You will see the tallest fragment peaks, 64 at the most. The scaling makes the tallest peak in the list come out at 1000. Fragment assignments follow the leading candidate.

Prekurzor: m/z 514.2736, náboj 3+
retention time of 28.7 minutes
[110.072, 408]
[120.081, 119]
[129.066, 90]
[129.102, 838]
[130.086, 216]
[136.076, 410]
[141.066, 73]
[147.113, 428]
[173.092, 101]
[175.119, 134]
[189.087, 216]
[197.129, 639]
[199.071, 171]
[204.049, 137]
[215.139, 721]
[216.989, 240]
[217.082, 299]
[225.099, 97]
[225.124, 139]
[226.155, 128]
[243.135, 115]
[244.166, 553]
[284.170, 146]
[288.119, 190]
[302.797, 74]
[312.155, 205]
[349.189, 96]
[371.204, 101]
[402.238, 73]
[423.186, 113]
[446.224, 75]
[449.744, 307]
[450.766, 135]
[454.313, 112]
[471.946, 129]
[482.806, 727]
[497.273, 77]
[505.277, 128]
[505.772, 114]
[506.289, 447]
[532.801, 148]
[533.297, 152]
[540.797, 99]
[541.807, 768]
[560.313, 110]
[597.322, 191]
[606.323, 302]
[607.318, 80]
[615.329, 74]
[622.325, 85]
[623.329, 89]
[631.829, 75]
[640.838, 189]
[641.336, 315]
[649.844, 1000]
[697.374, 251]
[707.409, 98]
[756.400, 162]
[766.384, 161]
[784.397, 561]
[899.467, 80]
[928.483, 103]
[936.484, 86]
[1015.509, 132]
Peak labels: y1 +K at 147.113, y2 +H at 284.170, y3 +S at 371.204, y6 +NGV at 641.336, y8++ +TR at 449.744, y9++ +L at 506.289, y10++ +A at 541.807, y11++ +E at 606.323, y12++ +S at 649.844, b2 +EL at 243.135, y1-H2O at 129.102, y1-NH3 at 130.086, y6-H2O at 623.329, y10-H2O++ at 532.801, y10-NH3++ at 533.297, y11-H2O++ at 597.322, y12-H2O++ at 640.838, y13-H2O++ at 697.374, b2-H2O at 225.124, b3-H2O at 312.155, a2 at 215.139, internal SE-CO at 189.087, internal SE-H2O at 199.071, internal SE at 217.082, internal SH at 225.099, internal SEA at 288.119, immonium H at 110.072
Potential peptides:
* ELSEALTRNGVSHK - firm, 99%
Elemental formula: C64H109N21O23; Intensity explained: 57%; Bonds covered: 9 of 13; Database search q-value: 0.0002; Organism: Mus musculus

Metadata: The sample derives from Mus musculus. Experimental condition: strain: NRAS-mutated mouse melanoma cells; material: cultured melanoma cells; medium: HAM F-12 with 10% fetal bovine serum; extract: anti-ARAF immunoprecipitation, on-bead tryptic digest. Protein digestion was performed with trypsin. Instrument: Q Exactive HF-X (fragmentation by HCD).